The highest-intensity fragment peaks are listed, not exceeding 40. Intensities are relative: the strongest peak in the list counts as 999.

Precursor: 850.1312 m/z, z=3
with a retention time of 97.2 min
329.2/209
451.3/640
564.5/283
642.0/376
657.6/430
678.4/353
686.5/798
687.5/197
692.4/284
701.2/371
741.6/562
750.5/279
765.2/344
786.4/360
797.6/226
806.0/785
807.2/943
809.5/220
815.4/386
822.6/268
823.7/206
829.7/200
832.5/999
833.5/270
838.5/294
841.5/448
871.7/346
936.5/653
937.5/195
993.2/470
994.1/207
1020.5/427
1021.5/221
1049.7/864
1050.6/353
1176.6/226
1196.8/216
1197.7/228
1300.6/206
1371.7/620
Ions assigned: y1 451.3; y2 564.5; b9++ 657.6; y3 678.4; b10++ 701.2; b11++ 750.5; y11++ 765.2; b12++ or y4 807.2; y12++ 822.6; b13++ 871.7; y5 936.5; y5 iso1 937.5; b15++ 993.2; b6 1020.5; b6 iso1 1021.5; y6 or b16++ 1049.7; b8 1176.6
Ranking:
#1 [TMTpro]-QLTEEDGVHSVIEENIK[TMTpro] (very high, 99%)
Error: +1.6 ppm; Matched intensity: 46%; Cleavages seen: 11 of 16; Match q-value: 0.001; Protein match: Acetyl-CoA carboxylase 1 (ACACA, Q13085); Protein positions: 2277-2293; Observed mass: 2547.372 Da; Residues the ladder does not order: Q1-E5, G7-V8

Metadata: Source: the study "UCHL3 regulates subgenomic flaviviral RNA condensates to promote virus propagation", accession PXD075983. Derived from Homo sapiens. Conditions of this sample: strain: HEK293; material: streptavidin pulldown of cell lysate; extract: biotinylated proteins (BASU proximity labelling, streptavidin enrichment); mixed conditions: ZIKV sfRNA-BoxB or control RNA motif, Zika virus or mock infection. Cleavage enzyme: trypsin. The mass spectrometer used was Q Exactive HF, with CID as the fragmentation method. Fragment m/z values are accurate only to about 0.5.